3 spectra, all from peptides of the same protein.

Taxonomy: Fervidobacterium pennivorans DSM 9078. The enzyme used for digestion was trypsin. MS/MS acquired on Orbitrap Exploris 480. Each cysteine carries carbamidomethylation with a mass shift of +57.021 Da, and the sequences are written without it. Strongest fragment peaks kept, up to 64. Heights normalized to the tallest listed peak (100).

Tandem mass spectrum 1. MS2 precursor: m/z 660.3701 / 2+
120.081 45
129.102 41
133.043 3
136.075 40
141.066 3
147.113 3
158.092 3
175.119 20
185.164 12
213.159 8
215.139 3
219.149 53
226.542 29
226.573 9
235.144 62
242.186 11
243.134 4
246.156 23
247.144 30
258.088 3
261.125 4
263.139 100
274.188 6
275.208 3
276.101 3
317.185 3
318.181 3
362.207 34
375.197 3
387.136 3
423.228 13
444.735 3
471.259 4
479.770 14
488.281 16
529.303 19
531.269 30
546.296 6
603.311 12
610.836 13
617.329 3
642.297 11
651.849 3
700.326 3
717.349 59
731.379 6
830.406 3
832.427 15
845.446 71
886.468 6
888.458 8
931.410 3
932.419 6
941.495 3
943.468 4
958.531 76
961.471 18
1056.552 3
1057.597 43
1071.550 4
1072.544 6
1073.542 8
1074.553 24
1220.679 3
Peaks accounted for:
  136.075 immonium Y
  158.092 y1-NH3
  175.119 y1
  185.164 int VL-CO
  213.159 int VL
  215.139 int LE-CO
  235.144 a2
  242.186 int LK
  243.134 int LE
  246.156 y2
  263.139 b2
  362.207 b3
  375.197 y3
  423.228 y7 2+
  471.259 y4-NH3
  479.770 y8 2+
  488.281 y4
  529.303 y9 2+
  603.311 y5
  610.836 y10 2+
  651.849 prec-NH3 2+
  700.326 y6-NH3
  717.349 y6
  845.446 y7
  941.495 y8-NH3
  958.531 y8
  1057.597 y9
Putative IDs:
- VYVLKNDLEAR [99%]

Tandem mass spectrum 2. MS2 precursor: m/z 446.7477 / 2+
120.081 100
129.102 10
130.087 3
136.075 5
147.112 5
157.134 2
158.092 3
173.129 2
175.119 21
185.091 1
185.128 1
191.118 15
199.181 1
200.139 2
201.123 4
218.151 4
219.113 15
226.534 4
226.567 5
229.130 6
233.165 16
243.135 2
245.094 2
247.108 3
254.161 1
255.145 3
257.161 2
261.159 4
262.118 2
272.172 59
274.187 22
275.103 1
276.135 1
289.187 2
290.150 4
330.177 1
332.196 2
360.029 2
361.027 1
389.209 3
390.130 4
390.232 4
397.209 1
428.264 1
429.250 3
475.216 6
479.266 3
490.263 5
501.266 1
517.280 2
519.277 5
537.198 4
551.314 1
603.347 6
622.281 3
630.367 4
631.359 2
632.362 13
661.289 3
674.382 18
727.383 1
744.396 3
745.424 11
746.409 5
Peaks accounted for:
  120.081 immonium F
  157.134 int AL-CO
  158.092 y1-NH3
  175.119 y1
  185.128 int AL
  191.118 a2
  219.113 b2
  257.161 y2-NH3
  274.187 y2
  290.150 b3
  389.209 y3
  490.263 y4
  603.347 y5
  674.382 y6
  745.424 y7
Putative IDs:
- FAALTDVR [99%]

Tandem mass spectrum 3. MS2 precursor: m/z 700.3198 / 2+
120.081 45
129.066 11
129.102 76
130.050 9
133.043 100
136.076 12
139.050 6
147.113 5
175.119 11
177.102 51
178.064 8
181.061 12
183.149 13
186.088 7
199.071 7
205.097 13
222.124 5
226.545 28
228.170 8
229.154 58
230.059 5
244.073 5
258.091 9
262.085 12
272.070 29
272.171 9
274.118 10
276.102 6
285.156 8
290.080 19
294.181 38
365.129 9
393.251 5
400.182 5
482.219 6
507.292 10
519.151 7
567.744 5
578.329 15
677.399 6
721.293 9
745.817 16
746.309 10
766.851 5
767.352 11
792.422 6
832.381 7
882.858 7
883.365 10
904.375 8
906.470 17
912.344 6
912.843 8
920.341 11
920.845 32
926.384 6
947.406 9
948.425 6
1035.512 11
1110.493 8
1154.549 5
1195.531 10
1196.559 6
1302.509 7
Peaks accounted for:
  120.081 immonium F
  133.043 immonium C(cam)
  177.102 a2
  205.097 b2
  285.156 int VAN
  294.181 y2
  365.129 b3
  393.251 y3
  400.182 int NDVA
  507.292 y4
  519.151 int CEND
  578.329 y5
  677.399 y6
  792.422 y7
  906.470 y8
  1035.512 y9
  1195.531 y10
Putative IDs:
- GFCENDVANVKF [99%]

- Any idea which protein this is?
  Sulfur relay protein TusB/DsrH (Ferpe_0827, H9UBQ0).

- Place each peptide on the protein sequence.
  FAALTDVR (37-44), VYVLKNDLEAR (51-61), GFCENDVANVKF (62-73).

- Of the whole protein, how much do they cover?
  Coverage: 31 of 91 residues, 34%.